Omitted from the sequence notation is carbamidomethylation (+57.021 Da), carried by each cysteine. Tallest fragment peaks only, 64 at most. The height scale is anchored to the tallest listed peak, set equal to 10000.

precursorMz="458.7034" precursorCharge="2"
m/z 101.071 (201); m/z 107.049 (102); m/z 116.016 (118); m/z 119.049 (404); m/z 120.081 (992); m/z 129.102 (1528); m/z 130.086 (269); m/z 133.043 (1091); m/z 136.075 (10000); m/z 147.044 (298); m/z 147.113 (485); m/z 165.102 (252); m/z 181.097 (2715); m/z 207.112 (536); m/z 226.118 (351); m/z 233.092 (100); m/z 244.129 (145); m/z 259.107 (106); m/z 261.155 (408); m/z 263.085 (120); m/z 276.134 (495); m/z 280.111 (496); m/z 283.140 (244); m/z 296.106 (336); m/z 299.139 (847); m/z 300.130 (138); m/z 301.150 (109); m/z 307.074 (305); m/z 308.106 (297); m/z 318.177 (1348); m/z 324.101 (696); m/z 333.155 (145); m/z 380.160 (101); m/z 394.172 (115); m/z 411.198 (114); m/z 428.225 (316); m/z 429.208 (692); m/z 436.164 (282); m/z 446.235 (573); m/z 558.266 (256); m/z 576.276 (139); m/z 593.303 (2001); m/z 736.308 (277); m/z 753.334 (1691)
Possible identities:
* YCFQGNK, probability 0.99
Modifications: only the fixed ones; Elemental formula: C40H57N11O12S; Monoisotopic mass: 915.3909 Da; Precursor error: +1.5 ppm; Explained intensity: 78%; Cleavages seen: 6 of 6; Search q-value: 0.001; Measured neutral mass: 915.392 Da; Peptide ends: one end was not made by the enzyme; Order not shown by the fragments: none
Marked peaks: 136.075 [immonium Y] | 593.303 [y5] | 753.334 [y6] | 129.102 [y1-H2O] | 318.177 [y3] | 133.043 [immonium C(cam)] | 120.081 [immonium F] | 324.101 [b2] | 429.208 [y4-NH3] | 446.235 [y4] | 280.111 [internal CF-CO] | 276.134 [internal FQ] | 147.113 [y1] | 261.155 [y2] | 296.106 [a2] | 428.225 [y4-H2O] | 308.106 [internal CF] | 436.164 [internal CFQ] | 736.308 [y6-NH3] | 130.086 [y1-NH3] | 101.071 [immonium Q] | 333.155 [internal FQG] | 244.129 [y2-NH3] | 576.276 [y5-NH3] | 300.130 [internal QGN] | 301.150 [y3-NH3]

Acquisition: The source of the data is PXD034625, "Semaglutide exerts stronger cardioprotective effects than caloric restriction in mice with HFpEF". This one is from Mus musculus. Experimental condition: material: blood plasma. Enzyme used for proteolysis: trypsin. Fragmentation method: HCD.